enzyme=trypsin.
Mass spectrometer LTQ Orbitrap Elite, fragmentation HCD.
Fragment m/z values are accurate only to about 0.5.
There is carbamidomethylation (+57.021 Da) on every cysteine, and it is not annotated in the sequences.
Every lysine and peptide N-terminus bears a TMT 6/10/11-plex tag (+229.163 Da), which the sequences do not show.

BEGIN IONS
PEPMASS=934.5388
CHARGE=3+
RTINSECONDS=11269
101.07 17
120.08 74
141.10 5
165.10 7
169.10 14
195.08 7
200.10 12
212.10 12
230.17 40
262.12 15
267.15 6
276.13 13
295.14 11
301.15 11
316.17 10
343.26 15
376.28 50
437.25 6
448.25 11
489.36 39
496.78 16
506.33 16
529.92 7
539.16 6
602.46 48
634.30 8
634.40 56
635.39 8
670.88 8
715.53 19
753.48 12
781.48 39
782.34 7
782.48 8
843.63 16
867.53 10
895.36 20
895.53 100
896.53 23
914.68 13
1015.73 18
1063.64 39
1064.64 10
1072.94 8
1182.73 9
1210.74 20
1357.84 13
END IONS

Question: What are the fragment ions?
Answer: 376.28 -> y1 | 489.36 -> y2 | 602.46 -> y3 | 715.53 -> y4 | 843.63 -> y5 | 914.68 -> y6 | 1015.73 -> y7 | 343.26 -> b1 | 506.33 -> b2 | 634.40 -> b3 | 781.48 -> b4 | 895.53 -> b5 | 448.25 -> b5++ | 496.78 -> b6++ | 1063.64 -> b7 | 1210.74 -> b8 | 1357.84 -> b9 | 753.48 -> a4 | 867.53 -> a5 | 1182.73 -> a8 | 120.08 -> imm(F) | 635.39 -> b3 isotope | 782.34 -> b4 isotope | 896.53 -> b5 isotope | 1064.64 -> b7 isotope

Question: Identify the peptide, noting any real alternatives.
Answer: LYQFNPAFFQTTVTAQILLK [firm, 99%]

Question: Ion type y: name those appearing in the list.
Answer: y1, y2, y3, y4, y5, y6 and y7.

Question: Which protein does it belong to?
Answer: Eukaryotic translation initiation factor 3 subunit K (Eif3k, Q9DBZ5), residues 53 to 72.